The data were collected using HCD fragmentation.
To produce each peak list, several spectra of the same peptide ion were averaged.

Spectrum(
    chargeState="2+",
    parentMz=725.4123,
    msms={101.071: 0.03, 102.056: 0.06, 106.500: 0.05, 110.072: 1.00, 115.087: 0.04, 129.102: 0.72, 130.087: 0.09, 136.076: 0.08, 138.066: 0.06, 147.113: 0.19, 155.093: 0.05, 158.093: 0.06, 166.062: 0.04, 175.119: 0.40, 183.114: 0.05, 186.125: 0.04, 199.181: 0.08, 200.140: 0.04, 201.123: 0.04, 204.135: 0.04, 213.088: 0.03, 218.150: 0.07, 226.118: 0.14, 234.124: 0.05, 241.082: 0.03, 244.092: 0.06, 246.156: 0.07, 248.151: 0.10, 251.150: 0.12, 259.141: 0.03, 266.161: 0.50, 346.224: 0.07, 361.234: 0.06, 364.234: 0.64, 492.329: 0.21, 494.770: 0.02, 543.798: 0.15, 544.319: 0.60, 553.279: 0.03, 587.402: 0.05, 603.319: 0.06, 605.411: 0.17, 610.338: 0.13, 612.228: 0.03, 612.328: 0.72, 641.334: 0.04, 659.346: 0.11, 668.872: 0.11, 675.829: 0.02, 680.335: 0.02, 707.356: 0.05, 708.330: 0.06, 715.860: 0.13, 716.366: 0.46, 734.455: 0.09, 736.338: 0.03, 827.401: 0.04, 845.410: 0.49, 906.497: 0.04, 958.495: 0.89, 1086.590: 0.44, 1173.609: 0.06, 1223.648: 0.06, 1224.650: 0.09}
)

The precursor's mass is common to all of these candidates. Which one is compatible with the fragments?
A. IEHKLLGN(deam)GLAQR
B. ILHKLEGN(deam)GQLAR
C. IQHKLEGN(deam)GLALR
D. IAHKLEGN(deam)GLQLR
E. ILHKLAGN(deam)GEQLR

The answer is B. Counting the matched b and y ions gives 7 for A, 17 for B, 2 for C, 2 for D and 11 for E.

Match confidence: 99%
Ions assigned: immonium Q = 101.071, immonium E = 102.056, immonium H = 110.072, y1-17 = 158.093, y1 = 175.119, a2 = 199.181, y2 = 246.156, int(LH) = 251.150, int(HK) = 266.161, b3-18 = 346.224, b3 = 364.234, b4 = 492.329, y10^2+ = 543.798, y5 = 544.319, b5-18 = 587.402, y11-18^2+ = 603.319, b5 = 605.411, y11^2+ = 612.328, y6 = 659.346, y12^2+ = 668.872, y7 = 716.366, b6 = 734.455, y8-18 = 827.401, y8 = 845.410, b8 = 906.497, y9 = 958.495, y10 = 1086.590, y11 = 1223.648, y11 13C = 1224.650